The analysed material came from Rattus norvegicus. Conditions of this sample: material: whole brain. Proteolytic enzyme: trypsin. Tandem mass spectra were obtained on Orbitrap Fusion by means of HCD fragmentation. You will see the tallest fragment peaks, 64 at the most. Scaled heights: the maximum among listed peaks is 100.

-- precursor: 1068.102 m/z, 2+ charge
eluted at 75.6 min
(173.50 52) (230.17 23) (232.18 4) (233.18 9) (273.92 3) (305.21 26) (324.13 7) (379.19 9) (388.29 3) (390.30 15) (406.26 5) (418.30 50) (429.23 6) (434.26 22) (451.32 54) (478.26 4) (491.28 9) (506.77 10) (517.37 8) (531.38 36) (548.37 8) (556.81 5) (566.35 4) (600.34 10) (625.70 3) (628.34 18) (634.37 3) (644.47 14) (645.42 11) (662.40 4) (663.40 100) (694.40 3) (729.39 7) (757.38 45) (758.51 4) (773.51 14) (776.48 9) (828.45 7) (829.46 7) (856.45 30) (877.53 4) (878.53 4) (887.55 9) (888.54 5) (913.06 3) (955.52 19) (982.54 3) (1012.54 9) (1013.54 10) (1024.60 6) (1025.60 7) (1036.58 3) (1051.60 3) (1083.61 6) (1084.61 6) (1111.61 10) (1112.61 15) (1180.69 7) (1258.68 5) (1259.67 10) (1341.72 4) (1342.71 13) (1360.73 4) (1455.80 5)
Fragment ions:
- y1 +K[TMTpro], 451.32
- y2 +D, 566.35
- y3 +P, 663.40
- y4 +I, 776.48
- y5 +T, 877.53
- y6 +F, 1024.60
- y8 +GV, 1180.69
- b1 +[TMTpro]-E, 434.26
- b2 +G, 491.28
- b3 +H, 628.34
- b4 +E, 757.38
- b5 +V, 856.45
- b6 +V, 955.52
- b7 +G, 1012.54
- b7^2+, 506.77
- b8 +V, 1111.61
- b9 +F, 1258.68
- b10-H2O, 1341.72
- a1, 406.26
- a3, 600.34
- a4, 729.39
- a5, 828.45
- a8, 1083.61
- GHE internal, 324.13
- cleaved tag, 305.21
- a5 iso1, 829.46
- y5 iso1, 878.53
- b7 iso1, 1013.54
- y6 iso1, 1025.60
- a8 iso1, 1084.61
Candidate sequences:
* [TMTpro]-EGHEVVGVFTIPDK[TMTpro] (confidence 99%)
Modified residues: a TMTpro tag on the N-terminus and a TMTpro tag on K14; Intensity explained: 56%; Neutral mass: 2134.189 Da; Order not fixed by the main ion series: none